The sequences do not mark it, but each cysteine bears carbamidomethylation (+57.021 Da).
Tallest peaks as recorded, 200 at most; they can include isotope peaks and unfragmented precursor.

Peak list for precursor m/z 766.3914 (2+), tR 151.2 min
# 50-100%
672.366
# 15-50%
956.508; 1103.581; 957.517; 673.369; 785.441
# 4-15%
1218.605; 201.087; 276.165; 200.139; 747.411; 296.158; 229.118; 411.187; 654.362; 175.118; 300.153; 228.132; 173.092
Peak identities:
175.118  y1
276.165  y2
672.366  y6
785.441  y7
956.508  y9
1103.581  y10
1218.605  y11
201.087  b2
296.158  b3-H2O
411.187  b4-H2O
173.092  a2
200.139  internal-NI-CO
228.132  internal-NI
229.118  internal-LD
300.153  internal-ALD
673.369  y6 13C
957.517  y9 13C
Rank 1: EALDFGNIPIGETR, probability 99%
PTMs: none | Chemical formula: C67H106N18O23 | Monoisotopic mass: 1530.7678 Da | Precursor mass error: +0.3 ppm | Intensity explained: 95% | Cleavages seen: 8 of 13 | Observed mass: 1530.768 Da | Stretches of unproven order: E1-A2, G6-N7, P9-E12

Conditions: Recorded for this sample: organism: Trichodesmium; material: colonies of mixed morphology; setting: open ocean surface, subtropical Atlantic; extract: SDS protein extract, tryptic digest. Enzyme: trypsin. Acquired on Q Exactive HF.